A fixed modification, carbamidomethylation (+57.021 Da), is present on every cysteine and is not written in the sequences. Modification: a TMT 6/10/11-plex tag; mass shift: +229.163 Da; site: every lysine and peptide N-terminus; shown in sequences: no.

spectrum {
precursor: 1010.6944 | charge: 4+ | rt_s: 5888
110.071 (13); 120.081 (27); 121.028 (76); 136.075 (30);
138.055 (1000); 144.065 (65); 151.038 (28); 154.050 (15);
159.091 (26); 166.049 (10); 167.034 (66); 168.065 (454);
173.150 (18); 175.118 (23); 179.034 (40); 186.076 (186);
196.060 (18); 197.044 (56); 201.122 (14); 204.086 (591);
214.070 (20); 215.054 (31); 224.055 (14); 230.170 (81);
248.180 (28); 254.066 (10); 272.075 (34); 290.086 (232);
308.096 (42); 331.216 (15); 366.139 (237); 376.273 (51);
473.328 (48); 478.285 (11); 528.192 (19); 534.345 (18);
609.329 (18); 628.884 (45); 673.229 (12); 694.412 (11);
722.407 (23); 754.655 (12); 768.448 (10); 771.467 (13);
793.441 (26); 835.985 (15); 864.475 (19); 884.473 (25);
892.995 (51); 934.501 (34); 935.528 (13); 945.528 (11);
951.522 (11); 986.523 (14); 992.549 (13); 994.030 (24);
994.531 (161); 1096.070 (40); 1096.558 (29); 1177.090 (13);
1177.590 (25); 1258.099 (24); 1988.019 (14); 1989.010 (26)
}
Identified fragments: y1 +K at 376.273 | y3 +GT at 534.345 | y7 at 992.549 | b1 +T at 331.216 | b2 +F at 478.285 | b3 +M at 609.329 | b4 +L at 722.407 | b5 +A at 793.441 | b6 +A at 864.475 | b7 +S at 951.522 | a4 at 694.412 | ox HexNAc fragment at 138.055 | ox HexNAc fragment at 144.065 | ox HexNAc-2H2O at 168.065 | ox HexNAc-H2O at 186.076 | ox HexNAc at 204.086 | ox NeuGc-H2O at 290.086 | ox NeuGc at 308.096 | ox HexHexNAc at 366.139 | ox Hex2HexNAc at 528.192 | Y0++ at 892.995 | Y1++ at 994.531 | Y2++ at 1096.070 | Y3++ at 1177.090 | Y4++ at 1258.099 | Y1 at 1988.019 | imm. F at 120.081 | imm. W at 159.091 | intact tag at 230.170 | Y3++ isotope at 1177.590 | Y1 isotope at 1989.010
Ranking:
#1 TFMLAASWN(+2253.78)GTK picked at isotope +1 | 0.90
Formula: C161[13C]8H270N22[15N]2O85S; Stretches of unproven order: W8-N9, G10-T11

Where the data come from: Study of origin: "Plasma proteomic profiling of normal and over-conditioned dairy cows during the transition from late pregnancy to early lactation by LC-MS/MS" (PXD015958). Biological source: Bos taurus. Sample details: strain: Holstein; material: blood plasma. Cleaved with trypsin. The measurements were made on Q Exactive Plus.